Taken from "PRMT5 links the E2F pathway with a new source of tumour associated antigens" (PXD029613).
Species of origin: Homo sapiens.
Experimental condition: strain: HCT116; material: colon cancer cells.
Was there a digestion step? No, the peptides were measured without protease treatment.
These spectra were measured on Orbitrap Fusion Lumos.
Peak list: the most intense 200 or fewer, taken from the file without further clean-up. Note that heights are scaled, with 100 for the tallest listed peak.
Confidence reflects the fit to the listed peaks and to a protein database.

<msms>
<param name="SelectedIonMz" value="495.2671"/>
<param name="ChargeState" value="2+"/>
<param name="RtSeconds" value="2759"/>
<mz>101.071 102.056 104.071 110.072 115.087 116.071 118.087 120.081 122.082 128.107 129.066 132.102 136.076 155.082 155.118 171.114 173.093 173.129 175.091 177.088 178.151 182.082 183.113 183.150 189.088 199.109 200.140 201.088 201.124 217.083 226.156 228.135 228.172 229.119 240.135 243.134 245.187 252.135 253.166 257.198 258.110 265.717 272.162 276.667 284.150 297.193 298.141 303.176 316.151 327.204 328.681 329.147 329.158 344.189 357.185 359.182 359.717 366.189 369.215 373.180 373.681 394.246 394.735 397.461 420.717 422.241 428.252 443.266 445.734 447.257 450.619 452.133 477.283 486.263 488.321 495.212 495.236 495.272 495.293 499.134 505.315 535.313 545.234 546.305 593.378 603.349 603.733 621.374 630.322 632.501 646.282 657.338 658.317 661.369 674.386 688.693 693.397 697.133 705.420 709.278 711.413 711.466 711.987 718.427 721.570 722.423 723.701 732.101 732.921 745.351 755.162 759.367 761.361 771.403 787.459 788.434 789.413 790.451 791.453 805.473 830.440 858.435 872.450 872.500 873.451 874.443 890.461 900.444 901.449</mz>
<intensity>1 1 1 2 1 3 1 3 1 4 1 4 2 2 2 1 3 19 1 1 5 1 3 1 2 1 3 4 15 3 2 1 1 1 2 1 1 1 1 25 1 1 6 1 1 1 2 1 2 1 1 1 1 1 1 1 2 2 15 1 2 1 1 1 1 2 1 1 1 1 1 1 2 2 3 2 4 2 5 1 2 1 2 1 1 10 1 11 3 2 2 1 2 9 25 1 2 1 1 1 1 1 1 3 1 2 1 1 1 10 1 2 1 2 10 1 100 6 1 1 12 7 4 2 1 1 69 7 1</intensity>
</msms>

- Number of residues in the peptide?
  Residues: 9.

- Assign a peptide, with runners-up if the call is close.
  VTDADRSIL, firm

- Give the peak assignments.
  132.102 is y(1); 173.129 is a(2); 183.113 is b(2)-H2O; 189.088 is int. TD-CO; 201.124 is b(2); 217.083 is int. TD; 245.187 is y(2); 298.141 is b(3)-H2O; 316.151 is b(3); 373.180 is b(7)++; 420.717 is b(8)-H2O++; 445.734 is y(8)++; 486.263 is parent-H2O++; 488.321 is y(4); 495.272 is parent++; 603.349 is y(5); 630.322 is a(6); 658.317 is b(6); 674.386 is y(6); 745.351 is b(7); 771.403 is y(7)-H2O; 789.413 is y(7); 830.440 is a(8); 858.435 is b(8); 872.450 is y(8)-H2O; 873.451 is y(8)-H2O isotope; 890.461 is y(8)

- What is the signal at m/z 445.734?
  Ion y(8)++ is the peak at m/z 445.734: the last 8 residues (TDADRSIL), charge 2+.

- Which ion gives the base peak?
  m/z 789.413, ion y(7), the last 7 residues (DADRSIL), charge 1+.

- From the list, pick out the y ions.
  y1, y2, y4, y5, y6, y7 and y8.

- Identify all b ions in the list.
  b2, b3, b6, b7 and b8.